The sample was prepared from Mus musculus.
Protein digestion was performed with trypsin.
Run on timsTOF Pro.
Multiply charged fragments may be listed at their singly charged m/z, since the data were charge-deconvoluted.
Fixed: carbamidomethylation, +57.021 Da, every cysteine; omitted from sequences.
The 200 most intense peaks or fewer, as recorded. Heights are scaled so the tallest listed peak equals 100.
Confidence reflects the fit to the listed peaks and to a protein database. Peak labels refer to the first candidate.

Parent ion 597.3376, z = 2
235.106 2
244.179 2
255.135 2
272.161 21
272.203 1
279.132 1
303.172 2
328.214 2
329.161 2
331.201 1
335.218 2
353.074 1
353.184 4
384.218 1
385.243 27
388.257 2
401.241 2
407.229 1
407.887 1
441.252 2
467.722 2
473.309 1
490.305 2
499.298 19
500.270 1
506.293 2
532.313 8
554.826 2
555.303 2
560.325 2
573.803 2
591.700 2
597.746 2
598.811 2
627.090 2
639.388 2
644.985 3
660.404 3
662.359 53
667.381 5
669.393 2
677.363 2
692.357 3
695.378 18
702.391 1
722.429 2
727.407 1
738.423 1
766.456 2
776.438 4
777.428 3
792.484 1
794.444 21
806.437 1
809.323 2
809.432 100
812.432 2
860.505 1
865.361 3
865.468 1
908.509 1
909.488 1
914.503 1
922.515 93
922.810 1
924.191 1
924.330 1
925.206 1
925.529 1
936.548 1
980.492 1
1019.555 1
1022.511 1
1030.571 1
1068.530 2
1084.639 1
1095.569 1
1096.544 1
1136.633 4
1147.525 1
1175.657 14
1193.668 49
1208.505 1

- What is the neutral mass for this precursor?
  Computed: 1192.661 Da. Method: (m/z − 1.00728) × 2.

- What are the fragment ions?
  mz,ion
303.172,y2 +QR
499.298,y4 +VP
662.359,y5 +Y
809.432,y6 +F
922.515,y7 +L
1136.633,y8 +K(hib)
272.161,b2 +GK(hib)
385.243,b3 +L
532.313,b4 +F
695.378,b5 +Y
794.444,b6 +V
1019.555,b8 +PQ
255.135,b2-NH3
677.363,b5-H2O
776.438,b6-H2O
777.428,b6-NH3
667.381,a5
1193.668,prec

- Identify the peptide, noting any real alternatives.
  {"GK(hib)LFYVPQR": "90%"}

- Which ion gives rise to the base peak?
  That peak, m/z 809.432, is y6: the last 6 residues (FYVPQR), charge 1+.

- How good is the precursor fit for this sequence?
  Taking 597.3375 as the calculated m/z, the error equals +0.2 ppm.

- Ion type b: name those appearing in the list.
  b2, b3, b4, b5, b6 and b8.

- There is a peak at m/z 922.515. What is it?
  Peak m/z 922.515 -> y7: the last 7 residues (LFYVPQR), charge 1+.